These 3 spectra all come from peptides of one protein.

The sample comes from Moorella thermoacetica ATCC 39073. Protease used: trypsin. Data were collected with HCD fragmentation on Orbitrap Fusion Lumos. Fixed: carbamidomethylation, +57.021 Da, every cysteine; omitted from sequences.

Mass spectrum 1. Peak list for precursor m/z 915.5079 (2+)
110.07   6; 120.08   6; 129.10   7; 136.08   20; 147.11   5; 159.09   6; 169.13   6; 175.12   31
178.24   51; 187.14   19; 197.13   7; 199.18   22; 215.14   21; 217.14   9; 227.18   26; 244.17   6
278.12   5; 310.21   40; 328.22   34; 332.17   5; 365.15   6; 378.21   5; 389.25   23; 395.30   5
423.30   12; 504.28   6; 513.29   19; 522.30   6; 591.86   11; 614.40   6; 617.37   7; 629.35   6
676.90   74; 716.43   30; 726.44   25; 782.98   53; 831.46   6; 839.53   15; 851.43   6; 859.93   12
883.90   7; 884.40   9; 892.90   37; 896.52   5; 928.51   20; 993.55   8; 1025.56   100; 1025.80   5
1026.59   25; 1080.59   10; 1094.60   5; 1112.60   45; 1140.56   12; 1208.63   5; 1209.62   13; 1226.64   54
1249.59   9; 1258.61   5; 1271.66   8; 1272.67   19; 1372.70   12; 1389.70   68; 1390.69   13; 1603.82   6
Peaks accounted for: 175.12 is y1; 389.25 is y3; 504.28 is y4; 617.37 is y5; 716.43 is y6; 831.46 is y7; 928.51 is y8; 1025.56 is y9; 513.29 is y9++; 1112.60 is y10; 1226.64 is y11; 1389.70 is y12; 1603.82 is y14; 227.18 is b2; 328.22 is b3; 1094.60 is y10-H2O; 1208.63 is y11-H2O; 1209.62 is y11-NH3; 1372.70 is y12-NH3; 310.21 is b3-H2O; 423.30 is b4-H2O; 199.18 is a2; 187.14 is int(IT-CO); 197.13 is int(IT-H2O); 215.14 is int(IT); 278.12 is int(YN); 365.15 is int(YNS); 378.21 is int(TIY); 522.30 is int(PPDVL); 136.08 is imm(Y)
Likeliest peptide: LITIYNSPPDVLDTLR, 0.99

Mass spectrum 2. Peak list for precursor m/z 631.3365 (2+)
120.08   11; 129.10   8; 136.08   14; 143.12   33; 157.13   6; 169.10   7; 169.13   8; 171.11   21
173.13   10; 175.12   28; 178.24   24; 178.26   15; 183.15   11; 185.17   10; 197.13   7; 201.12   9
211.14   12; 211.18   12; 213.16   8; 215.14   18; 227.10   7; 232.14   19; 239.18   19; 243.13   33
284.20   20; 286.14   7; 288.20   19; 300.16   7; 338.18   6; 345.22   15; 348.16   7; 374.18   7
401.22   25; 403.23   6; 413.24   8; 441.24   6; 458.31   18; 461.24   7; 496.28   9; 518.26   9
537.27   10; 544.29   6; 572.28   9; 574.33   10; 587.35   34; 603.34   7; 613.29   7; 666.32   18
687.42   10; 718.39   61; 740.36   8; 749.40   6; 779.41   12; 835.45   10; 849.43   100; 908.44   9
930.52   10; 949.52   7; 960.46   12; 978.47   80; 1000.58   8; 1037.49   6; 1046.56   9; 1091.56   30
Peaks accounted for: 175.12 is y1; 232.14 is y2; 345.22 is y3; 458.31 is y4; 587.35 is y5; 718.39 is y6; 849.43 is y7; 978.47 is y8; 1091.56 is y9; 171.11 is b2; 284.20 is b3; 413.24 is b4; 544.29 is b5; 960.46 is y8-H2O; 143.12 is a2; 215.14 is int(LE-CO); 243.13 is int(LE); 374.18 is int(LEM)
Likeliest peptide: GLLEMMEILGR, 0.99

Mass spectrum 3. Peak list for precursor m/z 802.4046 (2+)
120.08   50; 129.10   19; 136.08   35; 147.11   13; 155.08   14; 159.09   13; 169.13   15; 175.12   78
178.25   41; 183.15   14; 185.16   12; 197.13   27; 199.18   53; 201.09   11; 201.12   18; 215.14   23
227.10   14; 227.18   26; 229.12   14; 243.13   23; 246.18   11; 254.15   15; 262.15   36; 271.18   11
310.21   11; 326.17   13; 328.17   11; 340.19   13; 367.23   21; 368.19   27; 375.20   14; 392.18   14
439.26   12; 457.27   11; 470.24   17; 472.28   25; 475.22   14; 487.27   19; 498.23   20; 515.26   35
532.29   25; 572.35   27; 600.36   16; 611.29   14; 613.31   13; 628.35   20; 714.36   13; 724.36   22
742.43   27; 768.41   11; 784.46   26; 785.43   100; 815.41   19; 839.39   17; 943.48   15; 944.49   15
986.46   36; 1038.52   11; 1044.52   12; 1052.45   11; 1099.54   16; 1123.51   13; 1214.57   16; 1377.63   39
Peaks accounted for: 175.12 is y1; 262.15 is y2; 724.36 is y6; 839.39 is y7; 986.46 is y8; 1099.54 is y9; 1214.57 is y10; 1377.63 is y11; 227.18 is b2; 199.18 is a2; 392.18 is int(IYD); 120.08 is imm(F); 136.08 is imm(Y)
Likeliest peptide: IIYDIFDLYADSR, 0.99

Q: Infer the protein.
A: Glycosyl transferase, group 1 (Moth_0666, Q2RKP7).

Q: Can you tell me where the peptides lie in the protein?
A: IIYDIFDLYADSR (121-133), LITIYNSPPDVLDTLR (177-192), GLLEMMEILGR (216-226).

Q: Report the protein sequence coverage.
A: The protein has 381 residues and they cover 40 of them (10%).